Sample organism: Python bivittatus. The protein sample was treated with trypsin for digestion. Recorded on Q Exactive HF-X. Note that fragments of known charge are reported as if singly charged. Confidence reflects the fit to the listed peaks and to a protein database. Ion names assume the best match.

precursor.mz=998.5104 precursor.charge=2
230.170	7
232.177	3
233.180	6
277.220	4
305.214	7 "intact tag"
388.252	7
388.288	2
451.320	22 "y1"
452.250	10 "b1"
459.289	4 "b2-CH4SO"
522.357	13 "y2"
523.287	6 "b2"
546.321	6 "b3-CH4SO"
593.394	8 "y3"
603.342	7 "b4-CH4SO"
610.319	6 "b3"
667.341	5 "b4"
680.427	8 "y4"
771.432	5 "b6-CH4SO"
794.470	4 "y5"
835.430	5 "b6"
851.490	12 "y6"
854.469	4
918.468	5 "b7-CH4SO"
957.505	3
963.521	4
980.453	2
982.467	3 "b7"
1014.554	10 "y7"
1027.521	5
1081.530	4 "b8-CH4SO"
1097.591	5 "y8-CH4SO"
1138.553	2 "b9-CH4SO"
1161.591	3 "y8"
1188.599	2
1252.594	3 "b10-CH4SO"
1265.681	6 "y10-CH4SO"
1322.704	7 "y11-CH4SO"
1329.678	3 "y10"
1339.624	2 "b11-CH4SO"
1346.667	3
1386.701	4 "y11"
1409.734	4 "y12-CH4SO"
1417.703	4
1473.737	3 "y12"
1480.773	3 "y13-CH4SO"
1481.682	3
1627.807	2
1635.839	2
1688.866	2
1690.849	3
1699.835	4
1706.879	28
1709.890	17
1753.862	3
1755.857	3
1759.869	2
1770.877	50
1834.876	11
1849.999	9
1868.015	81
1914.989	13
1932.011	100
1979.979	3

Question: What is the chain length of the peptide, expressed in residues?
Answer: A total of 14 residues.

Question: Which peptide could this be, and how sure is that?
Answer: [TMTpro]-M[Oxidation]ASGPAM[Oxidation]YGNSAAK[TMTpro]
Confidence: near certain

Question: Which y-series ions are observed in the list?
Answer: y1, y2, y3, y4, y5, y6, y7, y8, y10, y11 and y12.

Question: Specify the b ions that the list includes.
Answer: b1, b2, b3, b4, b6 and b7.

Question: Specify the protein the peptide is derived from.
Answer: Sec1 family domain-containing protein 1 (SCFD1, A0A9F2NWK7), residues 343 to 356.

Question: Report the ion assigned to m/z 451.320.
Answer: What appears at m/z 451.320 is y1, namely the last residue (K), charge 1+.